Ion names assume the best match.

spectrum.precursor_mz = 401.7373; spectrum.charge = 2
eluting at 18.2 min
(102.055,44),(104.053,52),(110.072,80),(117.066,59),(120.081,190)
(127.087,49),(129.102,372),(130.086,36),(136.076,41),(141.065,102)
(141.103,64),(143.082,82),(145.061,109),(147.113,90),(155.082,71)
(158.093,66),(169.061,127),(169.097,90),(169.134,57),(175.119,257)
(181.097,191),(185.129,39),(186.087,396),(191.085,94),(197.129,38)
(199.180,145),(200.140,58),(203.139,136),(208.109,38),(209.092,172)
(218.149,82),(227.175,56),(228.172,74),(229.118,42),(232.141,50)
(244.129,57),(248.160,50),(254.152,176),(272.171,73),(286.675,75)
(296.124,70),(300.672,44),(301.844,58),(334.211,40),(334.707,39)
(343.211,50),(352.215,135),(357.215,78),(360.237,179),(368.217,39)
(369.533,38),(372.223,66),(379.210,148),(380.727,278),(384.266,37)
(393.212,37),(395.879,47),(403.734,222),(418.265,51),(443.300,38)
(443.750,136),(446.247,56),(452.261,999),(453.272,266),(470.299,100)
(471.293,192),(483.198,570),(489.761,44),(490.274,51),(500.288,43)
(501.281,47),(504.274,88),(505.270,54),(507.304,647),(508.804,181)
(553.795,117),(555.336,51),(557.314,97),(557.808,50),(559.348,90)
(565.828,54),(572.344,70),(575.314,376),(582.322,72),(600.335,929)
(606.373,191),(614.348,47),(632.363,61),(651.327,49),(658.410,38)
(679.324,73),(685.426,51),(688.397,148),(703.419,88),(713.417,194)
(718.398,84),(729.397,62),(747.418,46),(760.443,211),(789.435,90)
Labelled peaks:
ion	m/z
immonium E	102.055
a2	117.066
b2	145.061
y2-H2O	185.129
y2	203.139
b3	244.129
b6++	300.672
b7++	357.215
b4	372.223
a5	443.300
b5	471.293
y5	559.348
a6	572.344
b6-H2O	582.322
b6	600.335
y6	658.410
a7	685.426
b7	713.417
Matches: {"SGVKVELA": "99%"}
Mods: none
Chemical formula: C35H63N9O12
Matched intensity: 18%
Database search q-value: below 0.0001
Species: Akkermansia muciniphila
Measured neutral mass: 801.460 Da
Looks chimeric with: QPSMGPVFGRK [z=3] - y1 147.113, y3 360.237, y4 507.304, y5 606.373, y7 760.443

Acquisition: The sample material stems from Akkermansia muciniphila ATCC BAA-835. Conditions of this sample: strain: MucT (ATCC BAA-835); material: cells; medium: basal medium; treatment: vehicle control; time: 21 h. Protein cleavage by trypsin. Mass spectrometer: Orbitrap Exploris 480. Fragmentation method: HCD.